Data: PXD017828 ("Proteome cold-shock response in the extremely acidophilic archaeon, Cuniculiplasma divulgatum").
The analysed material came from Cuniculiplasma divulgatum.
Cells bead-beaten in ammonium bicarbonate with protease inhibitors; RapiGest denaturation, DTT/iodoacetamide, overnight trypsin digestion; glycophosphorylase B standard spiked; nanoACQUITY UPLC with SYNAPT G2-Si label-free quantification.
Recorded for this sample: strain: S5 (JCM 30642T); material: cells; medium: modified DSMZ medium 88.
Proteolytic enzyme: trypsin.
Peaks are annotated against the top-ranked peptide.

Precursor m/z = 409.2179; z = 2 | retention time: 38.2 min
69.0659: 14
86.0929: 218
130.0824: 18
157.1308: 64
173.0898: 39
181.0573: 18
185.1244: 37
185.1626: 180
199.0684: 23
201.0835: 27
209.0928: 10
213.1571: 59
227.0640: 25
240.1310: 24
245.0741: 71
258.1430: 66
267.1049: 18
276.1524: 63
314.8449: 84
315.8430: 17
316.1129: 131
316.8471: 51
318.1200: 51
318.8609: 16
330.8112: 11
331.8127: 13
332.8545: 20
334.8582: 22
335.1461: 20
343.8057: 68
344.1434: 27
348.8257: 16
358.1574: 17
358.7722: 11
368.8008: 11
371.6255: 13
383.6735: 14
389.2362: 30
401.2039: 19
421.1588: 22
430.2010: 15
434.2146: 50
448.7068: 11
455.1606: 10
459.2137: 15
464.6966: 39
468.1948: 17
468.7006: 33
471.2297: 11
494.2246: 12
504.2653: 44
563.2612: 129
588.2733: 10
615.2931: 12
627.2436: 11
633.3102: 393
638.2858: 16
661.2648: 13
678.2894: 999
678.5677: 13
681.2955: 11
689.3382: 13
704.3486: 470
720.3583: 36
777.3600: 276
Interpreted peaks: y(2) +EK (276.1524) | y(3) +I (389.2362) | y(4) +D (504.2653) | y(5) +E (633.3102) | y(6) +A (704.3486) | y(2)-H2O (258.1430) | y(5)-H2O (615.2931) | a(2) (157.1308) | int. AED (316.1129) | int. EDI (358.1574)
Peptide: LAEDIEK
Probability correct: 99%
Also possible: none
Elemental formula: C35H60N8O14
Monoisotopic mass: 816.4229 Da
Mass error: -2.0 ppm
Intensity explained: 30%
Cleavages seen: 5 of 6
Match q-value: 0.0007
Order not fixed by the main ion series: E6-K7